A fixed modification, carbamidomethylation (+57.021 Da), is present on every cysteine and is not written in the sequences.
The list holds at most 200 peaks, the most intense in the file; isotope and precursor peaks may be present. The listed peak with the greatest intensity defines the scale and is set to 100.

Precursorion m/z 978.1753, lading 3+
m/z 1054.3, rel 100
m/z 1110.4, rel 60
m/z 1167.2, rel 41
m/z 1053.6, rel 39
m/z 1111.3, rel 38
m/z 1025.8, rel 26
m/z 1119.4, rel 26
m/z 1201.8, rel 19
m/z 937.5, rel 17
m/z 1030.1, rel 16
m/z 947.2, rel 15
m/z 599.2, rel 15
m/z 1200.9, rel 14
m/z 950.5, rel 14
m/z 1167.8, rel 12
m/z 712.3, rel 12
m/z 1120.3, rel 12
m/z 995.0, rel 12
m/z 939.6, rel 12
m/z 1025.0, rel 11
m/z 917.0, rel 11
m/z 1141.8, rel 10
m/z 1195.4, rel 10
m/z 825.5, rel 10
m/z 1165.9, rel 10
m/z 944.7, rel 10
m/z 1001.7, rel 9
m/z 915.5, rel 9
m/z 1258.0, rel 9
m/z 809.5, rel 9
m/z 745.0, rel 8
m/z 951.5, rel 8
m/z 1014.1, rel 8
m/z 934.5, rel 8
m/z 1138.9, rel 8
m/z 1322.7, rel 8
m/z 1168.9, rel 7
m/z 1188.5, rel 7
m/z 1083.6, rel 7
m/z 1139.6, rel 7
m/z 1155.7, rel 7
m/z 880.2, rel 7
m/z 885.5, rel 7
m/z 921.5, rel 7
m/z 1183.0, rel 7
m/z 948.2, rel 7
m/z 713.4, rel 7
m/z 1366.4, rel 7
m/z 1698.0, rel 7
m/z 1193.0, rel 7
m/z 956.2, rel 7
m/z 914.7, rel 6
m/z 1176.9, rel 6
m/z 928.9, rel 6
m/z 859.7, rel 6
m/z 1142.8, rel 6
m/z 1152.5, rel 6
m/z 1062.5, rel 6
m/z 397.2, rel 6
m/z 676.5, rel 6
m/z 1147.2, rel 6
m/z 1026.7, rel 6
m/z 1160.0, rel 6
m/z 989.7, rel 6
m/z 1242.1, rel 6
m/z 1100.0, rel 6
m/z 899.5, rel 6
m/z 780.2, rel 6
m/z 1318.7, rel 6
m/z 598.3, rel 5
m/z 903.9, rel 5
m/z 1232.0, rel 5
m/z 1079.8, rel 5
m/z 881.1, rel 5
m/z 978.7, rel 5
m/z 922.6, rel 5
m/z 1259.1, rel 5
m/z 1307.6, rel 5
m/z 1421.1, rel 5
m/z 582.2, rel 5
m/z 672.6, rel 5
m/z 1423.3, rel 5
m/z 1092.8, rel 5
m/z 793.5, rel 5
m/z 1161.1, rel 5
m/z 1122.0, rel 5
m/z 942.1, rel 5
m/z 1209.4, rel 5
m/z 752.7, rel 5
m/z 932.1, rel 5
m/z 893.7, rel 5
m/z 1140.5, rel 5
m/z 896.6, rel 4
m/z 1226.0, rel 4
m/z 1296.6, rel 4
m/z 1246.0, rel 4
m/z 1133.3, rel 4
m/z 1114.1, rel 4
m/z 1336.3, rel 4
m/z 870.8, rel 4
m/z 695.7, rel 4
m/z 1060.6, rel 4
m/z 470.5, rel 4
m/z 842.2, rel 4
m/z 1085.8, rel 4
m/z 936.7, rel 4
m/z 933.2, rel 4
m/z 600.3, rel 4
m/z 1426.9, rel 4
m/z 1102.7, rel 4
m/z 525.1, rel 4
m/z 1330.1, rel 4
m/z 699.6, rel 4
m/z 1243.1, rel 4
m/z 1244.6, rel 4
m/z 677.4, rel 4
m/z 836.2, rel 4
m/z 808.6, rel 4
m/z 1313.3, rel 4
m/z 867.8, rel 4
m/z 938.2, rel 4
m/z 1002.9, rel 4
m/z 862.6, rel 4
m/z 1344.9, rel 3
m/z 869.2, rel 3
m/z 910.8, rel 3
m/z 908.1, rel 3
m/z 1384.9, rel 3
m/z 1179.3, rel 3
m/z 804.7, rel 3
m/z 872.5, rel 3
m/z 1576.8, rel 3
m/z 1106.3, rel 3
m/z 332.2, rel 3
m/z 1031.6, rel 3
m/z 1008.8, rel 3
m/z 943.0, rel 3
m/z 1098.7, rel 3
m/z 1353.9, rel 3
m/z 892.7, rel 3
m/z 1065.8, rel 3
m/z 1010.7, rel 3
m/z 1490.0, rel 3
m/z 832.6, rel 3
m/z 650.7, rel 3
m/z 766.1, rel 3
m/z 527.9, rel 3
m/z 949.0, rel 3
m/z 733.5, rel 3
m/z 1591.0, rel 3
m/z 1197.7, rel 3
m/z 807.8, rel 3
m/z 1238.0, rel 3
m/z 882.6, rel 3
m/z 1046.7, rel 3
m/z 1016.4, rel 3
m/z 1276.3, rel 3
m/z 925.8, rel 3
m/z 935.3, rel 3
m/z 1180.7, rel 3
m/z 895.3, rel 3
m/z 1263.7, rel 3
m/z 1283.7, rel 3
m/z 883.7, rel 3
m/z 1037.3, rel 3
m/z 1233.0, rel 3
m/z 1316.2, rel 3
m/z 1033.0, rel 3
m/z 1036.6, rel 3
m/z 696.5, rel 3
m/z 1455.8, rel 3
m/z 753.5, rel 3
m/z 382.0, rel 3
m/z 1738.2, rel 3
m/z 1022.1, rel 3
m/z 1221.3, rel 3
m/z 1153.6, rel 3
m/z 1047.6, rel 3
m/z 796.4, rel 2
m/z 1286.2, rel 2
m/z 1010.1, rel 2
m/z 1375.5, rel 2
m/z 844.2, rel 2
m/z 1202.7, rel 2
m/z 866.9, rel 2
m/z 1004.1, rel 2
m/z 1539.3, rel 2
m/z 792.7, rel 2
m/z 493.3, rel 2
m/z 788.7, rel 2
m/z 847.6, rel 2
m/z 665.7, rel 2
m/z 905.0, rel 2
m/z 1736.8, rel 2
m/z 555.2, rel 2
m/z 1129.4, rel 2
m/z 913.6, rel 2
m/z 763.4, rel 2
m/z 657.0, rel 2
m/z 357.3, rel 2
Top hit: ELNNEILGPVIQ(deam)FLGVPYAAPPTGEHR (leaning)
Precursor neutral mass: 2931.504 Da
Peak annotations:
1054.3,y20++
1110.4,y21++ or b21-H2O++
1167.2,y22++
1025.8,y19++
1119.4,b21++
599.2,y5+
1167.8,b22++
1195.4,y11+
809.5,b7-NH3+

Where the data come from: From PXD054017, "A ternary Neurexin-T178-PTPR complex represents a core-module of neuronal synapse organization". The study's record names Mus musculus and Rattus norvegicus. Experimental condition: material: brain membrane fraction; genotype: HA-NLGN1 knock-in; treatment: affinity purification with anti-HA-NLGN1; method: Orbitrap Elite, CID top10. Proteins were proteolysed with trypsin. Low-resolution MS/MS; allow 0.5 m/z on fragment masses.